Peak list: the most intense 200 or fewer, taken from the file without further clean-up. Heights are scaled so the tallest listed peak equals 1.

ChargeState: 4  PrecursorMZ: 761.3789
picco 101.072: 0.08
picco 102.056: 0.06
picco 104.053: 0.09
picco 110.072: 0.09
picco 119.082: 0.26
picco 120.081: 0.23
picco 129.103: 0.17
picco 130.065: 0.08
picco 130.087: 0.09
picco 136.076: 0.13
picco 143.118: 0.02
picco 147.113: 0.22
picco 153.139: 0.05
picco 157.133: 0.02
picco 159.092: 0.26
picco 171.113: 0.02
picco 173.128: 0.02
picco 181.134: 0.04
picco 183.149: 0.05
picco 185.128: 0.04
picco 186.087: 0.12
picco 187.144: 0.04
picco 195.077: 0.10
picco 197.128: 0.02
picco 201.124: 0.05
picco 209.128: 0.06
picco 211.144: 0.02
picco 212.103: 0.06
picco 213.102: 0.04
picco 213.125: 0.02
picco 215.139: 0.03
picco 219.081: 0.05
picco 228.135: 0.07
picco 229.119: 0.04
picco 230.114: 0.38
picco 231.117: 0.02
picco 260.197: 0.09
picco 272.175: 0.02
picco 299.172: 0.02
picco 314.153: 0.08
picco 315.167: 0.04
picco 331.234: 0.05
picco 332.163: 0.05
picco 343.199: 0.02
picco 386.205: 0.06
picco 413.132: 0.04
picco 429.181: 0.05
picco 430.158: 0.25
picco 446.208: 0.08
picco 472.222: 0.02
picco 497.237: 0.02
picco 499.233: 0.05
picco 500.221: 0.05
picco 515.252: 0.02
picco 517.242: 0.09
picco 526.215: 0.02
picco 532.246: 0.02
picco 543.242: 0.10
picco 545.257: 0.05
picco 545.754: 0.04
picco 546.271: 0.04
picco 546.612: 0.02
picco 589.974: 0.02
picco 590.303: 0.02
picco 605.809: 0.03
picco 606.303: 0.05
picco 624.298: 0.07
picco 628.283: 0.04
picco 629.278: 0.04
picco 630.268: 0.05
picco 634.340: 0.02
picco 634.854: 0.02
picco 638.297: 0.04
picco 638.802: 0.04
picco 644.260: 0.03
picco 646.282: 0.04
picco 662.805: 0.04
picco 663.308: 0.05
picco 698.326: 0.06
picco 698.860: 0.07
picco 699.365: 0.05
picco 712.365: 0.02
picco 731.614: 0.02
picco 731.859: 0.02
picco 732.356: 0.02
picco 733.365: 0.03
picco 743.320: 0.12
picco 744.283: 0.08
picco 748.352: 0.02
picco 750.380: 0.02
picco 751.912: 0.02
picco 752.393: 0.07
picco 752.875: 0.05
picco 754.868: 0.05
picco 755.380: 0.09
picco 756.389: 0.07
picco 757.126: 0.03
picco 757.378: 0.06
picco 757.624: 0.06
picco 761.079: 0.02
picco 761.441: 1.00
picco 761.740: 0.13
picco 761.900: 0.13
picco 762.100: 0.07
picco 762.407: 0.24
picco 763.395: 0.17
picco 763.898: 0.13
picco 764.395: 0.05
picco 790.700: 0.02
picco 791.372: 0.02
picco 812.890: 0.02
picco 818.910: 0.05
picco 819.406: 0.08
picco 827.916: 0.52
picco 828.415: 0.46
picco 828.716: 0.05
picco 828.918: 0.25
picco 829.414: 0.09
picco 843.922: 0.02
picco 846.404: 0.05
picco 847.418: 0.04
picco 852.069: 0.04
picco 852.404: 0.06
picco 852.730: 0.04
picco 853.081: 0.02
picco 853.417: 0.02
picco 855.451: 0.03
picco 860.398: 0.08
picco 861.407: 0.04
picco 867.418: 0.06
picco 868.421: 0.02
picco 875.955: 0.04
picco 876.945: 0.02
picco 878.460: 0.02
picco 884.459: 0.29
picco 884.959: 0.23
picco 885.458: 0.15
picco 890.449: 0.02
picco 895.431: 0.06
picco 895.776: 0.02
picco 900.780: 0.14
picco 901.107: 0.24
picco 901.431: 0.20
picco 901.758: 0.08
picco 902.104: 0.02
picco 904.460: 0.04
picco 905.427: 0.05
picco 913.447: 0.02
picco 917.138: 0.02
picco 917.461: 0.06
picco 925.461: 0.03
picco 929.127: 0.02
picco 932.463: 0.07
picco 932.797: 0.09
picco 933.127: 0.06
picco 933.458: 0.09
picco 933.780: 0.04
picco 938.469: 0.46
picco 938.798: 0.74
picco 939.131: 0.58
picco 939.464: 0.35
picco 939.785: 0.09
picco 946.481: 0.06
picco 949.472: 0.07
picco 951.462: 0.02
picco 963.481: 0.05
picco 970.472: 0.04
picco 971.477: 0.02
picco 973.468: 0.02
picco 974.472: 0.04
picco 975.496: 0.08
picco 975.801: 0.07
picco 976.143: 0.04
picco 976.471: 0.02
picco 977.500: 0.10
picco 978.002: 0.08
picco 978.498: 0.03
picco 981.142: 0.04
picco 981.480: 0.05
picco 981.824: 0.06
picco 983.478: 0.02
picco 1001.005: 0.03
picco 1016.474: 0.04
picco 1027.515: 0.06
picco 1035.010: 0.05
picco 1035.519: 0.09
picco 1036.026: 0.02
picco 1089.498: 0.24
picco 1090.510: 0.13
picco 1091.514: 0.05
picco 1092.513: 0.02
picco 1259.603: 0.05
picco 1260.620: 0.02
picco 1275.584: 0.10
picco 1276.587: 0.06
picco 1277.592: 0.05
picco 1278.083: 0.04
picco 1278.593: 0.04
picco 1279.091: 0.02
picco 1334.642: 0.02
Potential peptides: {"TQLSRMQEDWIEEECHRVEAQLALK": 0.99}
Formula: C129H208N38O43S2 | Monoisotopic mass: 3041.4699 Da | Share of listed intensity explained: 51% | Order taken from the database: S4-Q7, E13-L22
Peak labels: 147.11 y1 | 260.20 y2 | 331.23 y3 | 763.40 y13^2 | 827.92 y14^2 | 884.46 y15^2 | 589.97 y15^3 | 977.50 y16^2 | 1035.01 y17^2 | 733.37 y18^3 | 900.78 y22^3 | 938.47 y23^3 | 981.14 y24^3 | 230.11 b2 | 343.20 b3 | 974.47 b8 | 1089.50 b9 | 545.26 b9^2 | 1275.58 b10 | 638.30 b10^2 | 129.10 y1-H2O | 130.09 y1-NH3 | 818.91 y14-H2O^2 | 819.41 y14-NH3^2 | 875.96 y15-NH3^2 | 212.10 b2-H2O | 946.48 a8 | 757.13 prec-NH3^4 | 157.13 int. LA-CO | 173.13 int. LS-CO | 185.13 int. LA | 201.12 int. LS | 229.12 int. VE | 101.07 Q immonium | 102.06 E immonium | 104.05 M immonium | 110.07 H immonium | 159.09 W immonium | 231.12 b2 iso1 | 545.75 b9^2 iso1 | 590.30 y15^3 iso1 | 638.80 b10^2 iso1 | 757.38 prec-NH3^4 iso1 | 757.62 prec-NH3^4 iso2 | 763.90 y13^2 iso1 | 764.40 y13^2 iso2 | 828.42 y14^2 iso1 | 828.92 y14^2 iso2 | 829.41 y14^2 iso3 | 884.96 y15^2 iso1 | 885.46 y15^2 iso2 | 901.11 y22^3 iso1 | 938.80 y23^3 iso1 | 939.13 y23^3 iso2 | 939.46 y23^3 iso3 | 978.00 y16^2 iso1 | 978.50 y16^2 iso2 | 981.48 y24^3 iso1 | 1035.52 y17^2 iso1 | 1036.03 y17^2 iso2 | 1090.51 b9 iso1 | 1091.51 b9 iso2 | 1092.51 b9 iso3 | 1276.59 b10 iso1 | 1277.59 b10 iso2 | 1278.59 b10 iso3

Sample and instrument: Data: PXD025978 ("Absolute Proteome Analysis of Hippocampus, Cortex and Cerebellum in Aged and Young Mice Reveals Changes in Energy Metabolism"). The biological source of the sample is Mus musculus. Sample conditions: strain: C57BL/10J; extract: SDS lysate, MED FASP LysC and trypsin digest. Peptides were generated by digestion with trypsin. Acquired on Q Exactive HF with HCD.